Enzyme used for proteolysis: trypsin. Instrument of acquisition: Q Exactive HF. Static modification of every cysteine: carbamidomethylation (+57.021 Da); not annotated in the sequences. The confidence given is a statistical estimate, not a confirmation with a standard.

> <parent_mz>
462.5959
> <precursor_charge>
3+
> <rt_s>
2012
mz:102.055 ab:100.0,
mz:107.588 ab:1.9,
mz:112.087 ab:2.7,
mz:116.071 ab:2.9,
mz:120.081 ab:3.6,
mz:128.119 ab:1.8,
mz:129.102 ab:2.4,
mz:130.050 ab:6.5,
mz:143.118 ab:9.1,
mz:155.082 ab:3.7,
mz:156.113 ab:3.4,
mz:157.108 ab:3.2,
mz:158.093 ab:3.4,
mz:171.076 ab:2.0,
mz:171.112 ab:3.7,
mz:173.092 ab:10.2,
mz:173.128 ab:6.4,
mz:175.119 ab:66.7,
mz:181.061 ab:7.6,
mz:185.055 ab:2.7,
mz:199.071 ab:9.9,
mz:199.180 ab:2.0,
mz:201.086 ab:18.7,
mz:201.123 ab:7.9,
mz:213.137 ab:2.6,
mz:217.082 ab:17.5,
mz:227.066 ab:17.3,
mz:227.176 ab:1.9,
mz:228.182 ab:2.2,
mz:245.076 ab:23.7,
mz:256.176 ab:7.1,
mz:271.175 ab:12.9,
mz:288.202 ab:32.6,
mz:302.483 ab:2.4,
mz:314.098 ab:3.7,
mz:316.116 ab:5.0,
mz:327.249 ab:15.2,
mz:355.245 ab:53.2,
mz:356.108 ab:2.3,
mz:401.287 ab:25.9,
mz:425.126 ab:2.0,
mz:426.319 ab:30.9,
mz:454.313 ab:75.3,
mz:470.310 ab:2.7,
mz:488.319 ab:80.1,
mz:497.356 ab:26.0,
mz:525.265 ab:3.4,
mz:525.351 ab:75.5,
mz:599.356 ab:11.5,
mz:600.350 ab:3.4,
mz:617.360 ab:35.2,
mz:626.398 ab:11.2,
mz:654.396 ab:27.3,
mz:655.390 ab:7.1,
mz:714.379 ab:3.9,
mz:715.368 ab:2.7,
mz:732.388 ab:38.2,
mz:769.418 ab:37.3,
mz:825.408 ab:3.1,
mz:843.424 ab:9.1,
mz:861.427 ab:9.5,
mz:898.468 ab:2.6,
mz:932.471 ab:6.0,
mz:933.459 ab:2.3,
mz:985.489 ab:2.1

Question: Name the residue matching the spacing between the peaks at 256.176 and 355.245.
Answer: Observed 99.069, residue mass 99.068, matched to valine (V).

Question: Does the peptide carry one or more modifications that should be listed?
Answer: Nope.

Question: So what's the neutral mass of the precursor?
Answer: First m/z − 1.00728, then × 3: 1384.766 Da.

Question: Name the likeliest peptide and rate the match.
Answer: RVVVAEDESLIR, 0.99

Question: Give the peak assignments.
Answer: 175.119 is y1, 288.202 is y2, 401.287 is y3, 488.319 is y4, 617.360 is y5, 732.388 is y6, 861.427 is y7, 932.471 is y8, 256.176 is b2, 355.245 is b3, 454.313 is b4, 525.351 is b5, 654.396 is b6, 769.418 is b7, 898.468 is b8, 985.489 is b9, 157.108 is y1-H2O, 158.093 is y1-NH3, 271.175 is y2-NH3, 470.310 is y4-H2O, 599.356 is y5-H2O, 714.379 is y6-H2O, 715.368 is y6-NH3, 843.424 is y7-H2O, 228.182 is a2, 327.249 is a3, 426.319 is a4, 497.356 is a5, 626.398 is a6, 143.118 is internal VA-CO, 171.112 is internal VA, 173.092 is internal AE-CO, 173.128 is internal SL-CO, 199.071 is internal ES-H2O, 199.180 is internal LI-CO, 201.086 is internal AE, 201.123 is internal SL, 217.082 is internal ES, 227.066 is internal ED-H2O, 227.176 is internal LI, 245.076 is internal ED, 316.116 is internal AED, 102.055 is Imm-E, 112.087 is Imm-R-NH3

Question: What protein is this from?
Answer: Transcriptional regulatory protein PdtaR (NS220_00490, A0A147F1Q7, Microbacterium testaceum), residues 17 to 28 (not unique: other genes encoding it, 3).

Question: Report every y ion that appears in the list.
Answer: y1, y2, y3, y4, y5, y6, y7 and y8.

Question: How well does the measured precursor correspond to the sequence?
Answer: The calculated m/z is 462.5964, so the error is -1.1 ppm.